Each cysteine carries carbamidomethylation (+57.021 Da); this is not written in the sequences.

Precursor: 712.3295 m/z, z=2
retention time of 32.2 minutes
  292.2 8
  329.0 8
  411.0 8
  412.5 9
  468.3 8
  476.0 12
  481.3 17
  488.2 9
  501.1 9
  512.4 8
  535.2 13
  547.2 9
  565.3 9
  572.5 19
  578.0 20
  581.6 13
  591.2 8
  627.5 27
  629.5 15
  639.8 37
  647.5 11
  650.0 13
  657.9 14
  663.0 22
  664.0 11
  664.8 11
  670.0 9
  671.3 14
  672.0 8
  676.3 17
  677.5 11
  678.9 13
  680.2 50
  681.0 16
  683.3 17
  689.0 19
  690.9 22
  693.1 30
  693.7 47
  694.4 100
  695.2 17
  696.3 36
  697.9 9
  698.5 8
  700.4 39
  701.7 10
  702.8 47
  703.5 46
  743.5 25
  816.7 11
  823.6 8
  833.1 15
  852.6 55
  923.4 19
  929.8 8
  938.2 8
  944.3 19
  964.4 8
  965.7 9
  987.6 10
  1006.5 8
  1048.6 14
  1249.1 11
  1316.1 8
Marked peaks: 696.3: y6, 852.6: y8, 923.4: y9, 578.0: y11^2, 627.5: y12^2, 501.1: b5, 572.5: b6, 944.3: b10, 703.5: precursor-H2O^2
First choice: AVVCAAGVDTEM(ox)GK (0.99)
PTMs: oxidation on M12 | Molecular formula: C57H98N16O22S2 | Calculated mass: 1422.6483 Da | Matched intensity: 21% | Cleavages seen: 6 of 13 | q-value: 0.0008 | Protein: Calcium motive p-type ATPase, putative (Tb09.244.2570, Q38CW7) | Measured neutral mass: 1422.644 Da | Order not fixed by the main ion series: A1-V2, C4-A5, G7-V8, D9-T10, E11-K14

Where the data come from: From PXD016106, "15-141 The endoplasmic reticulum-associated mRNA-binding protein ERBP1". Origin (species): Trypanosoma brucei. Sample conditions: material: bloodstream-form cells, affinity-purified protein complexes; extract: tandem affinity purification eluate. Protein digestion was performed with trypsin. Mass spectrometer: LTQ Orbitrap. Fragmentation method: CID. Fragment masses are of low resolution, good to about 0.5 m/z.